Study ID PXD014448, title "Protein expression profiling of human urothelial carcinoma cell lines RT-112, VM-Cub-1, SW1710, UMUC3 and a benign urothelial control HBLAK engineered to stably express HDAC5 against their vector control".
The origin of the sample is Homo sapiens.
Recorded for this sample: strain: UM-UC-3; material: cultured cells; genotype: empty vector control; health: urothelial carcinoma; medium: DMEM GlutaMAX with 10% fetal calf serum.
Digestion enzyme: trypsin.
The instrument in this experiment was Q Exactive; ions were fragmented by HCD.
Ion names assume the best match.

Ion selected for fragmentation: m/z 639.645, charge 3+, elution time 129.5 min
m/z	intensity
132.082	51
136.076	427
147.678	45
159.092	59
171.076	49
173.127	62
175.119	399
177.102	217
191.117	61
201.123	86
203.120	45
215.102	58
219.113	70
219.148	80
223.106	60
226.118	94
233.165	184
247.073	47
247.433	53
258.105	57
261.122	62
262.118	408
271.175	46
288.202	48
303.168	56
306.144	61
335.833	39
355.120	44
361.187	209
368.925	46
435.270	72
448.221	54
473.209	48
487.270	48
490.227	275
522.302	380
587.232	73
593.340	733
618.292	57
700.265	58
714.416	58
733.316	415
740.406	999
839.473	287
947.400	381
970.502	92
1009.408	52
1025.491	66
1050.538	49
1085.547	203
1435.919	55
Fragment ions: y1 +R 175.119; y2 +I 288.202; y3 +F 435.270; y4 +S 522.302; y5 +A 593.340; y6 +F 740.406; y7 +V 839.473; y9 +DM 1085.547; b2 +(+57.02)-FG 262.118; b3 +V 361.187; b4 +E 490.227; b5 +Q 618.292; b6 +D 733.316; b8 +VD 947.400; y2-NH3 271.175; a1 177.102; int(FA-CO) 191.117; int(DV) 215.102; int(FA) 219.113; int(DM) 247.073; int(FAS) 306.144
Call: (+57.02)-FGVEQDVDMVFASFIR (prob. 75%)
Precursor neutral mass: 1915.913 Da